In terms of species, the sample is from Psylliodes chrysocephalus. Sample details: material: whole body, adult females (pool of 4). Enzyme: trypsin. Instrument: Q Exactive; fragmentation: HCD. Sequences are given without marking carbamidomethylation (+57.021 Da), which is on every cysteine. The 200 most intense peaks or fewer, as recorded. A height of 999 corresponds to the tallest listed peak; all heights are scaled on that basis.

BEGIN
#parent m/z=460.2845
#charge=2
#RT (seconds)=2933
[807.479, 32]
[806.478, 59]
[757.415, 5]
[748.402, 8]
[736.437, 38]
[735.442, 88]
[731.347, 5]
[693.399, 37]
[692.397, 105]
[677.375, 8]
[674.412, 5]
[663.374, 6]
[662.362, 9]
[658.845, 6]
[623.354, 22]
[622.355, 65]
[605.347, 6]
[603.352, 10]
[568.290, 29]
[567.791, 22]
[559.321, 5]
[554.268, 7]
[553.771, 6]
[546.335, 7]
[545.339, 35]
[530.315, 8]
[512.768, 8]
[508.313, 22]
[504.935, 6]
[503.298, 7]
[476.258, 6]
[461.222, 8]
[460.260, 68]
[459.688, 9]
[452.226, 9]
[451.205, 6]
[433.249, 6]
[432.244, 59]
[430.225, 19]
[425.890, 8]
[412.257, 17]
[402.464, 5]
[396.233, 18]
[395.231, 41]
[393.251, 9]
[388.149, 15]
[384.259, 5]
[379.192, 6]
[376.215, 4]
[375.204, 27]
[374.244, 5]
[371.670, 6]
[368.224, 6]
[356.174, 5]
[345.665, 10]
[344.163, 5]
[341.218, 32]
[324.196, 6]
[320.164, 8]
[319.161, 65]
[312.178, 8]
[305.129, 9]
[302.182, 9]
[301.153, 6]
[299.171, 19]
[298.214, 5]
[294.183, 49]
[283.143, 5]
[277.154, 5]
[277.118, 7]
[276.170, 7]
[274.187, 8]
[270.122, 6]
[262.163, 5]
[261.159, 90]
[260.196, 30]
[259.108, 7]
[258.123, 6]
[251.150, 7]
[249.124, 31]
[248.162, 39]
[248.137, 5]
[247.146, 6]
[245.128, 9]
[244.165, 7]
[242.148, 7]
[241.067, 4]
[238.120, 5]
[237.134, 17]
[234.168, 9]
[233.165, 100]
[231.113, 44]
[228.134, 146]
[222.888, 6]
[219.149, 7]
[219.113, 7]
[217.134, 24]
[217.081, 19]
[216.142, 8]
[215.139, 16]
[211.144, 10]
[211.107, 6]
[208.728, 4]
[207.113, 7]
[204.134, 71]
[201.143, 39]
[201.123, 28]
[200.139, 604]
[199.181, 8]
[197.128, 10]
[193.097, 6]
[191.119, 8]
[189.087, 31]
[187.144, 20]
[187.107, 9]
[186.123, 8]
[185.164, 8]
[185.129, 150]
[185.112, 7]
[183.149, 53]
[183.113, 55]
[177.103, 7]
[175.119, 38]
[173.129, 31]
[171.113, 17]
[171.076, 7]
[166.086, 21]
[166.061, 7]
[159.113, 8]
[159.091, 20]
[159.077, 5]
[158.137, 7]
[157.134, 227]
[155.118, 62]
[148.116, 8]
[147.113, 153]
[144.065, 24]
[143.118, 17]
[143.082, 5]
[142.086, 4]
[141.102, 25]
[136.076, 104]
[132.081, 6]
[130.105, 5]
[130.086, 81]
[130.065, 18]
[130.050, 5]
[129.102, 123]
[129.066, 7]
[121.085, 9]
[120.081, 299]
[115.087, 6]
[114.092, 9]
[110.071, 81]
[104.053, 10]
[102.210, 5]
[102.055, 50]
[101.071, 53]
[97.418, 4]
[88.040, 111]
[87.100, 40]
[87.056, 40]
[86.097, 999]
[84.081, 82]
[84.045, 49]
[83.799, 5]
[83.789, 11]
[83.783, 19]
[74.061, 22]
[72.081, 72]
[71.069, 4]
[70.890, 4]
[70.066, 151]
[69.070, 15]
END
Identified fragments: y1 147.113, y2 248.162, y3 395.231, y4 508.313, y5 622.355, y6 735.442, y6^2 368.224, y7 806.478, b2 185.129, b3 298.214, b4 412.257, y1-18 129.102, y1-17 130.086, a2 157.134, a4 384.259, IN-28 internal 200.139, IN internal 228.134, FT-18 internal 231.113, LF-28 internal 233.165, FT internal 249.124, LF internal 261.159, AIN internal 299.171, INL internal 341.218, NLF internal 375.204, Imm-T 74.061, Imm-K-17 84.081, Imm-L/I 86.097, Imm-N 87.056, Imm-F 120.081, Imm-L/I+i 87.100, Imm-F+i 121.085, y1+i 148.116, a2+i 158.137, IN-28 internal+i 201.143, LF-28 internal+i 234.168, LF internal+i 262.163, y3+i 396.233, y5+i 623.354, y7+i 807.479
Potential peptides:
* LAINLFTK 0.99
Formula: C44H74N10O11
Calculated monoisotopic mass: 918.5539 Da
Explained intensity: 60%
Backbone bonds with an ion: 7 of 7
Protein match: Uncharacterized protein (PSYICH_LOCUS4096, A0A9P0CPL1)
Residues: 196-203
Protein's organism: Psylliodes chrysocephalus
Neutral mass: 918.554 Da
Order not shown by the fragments: none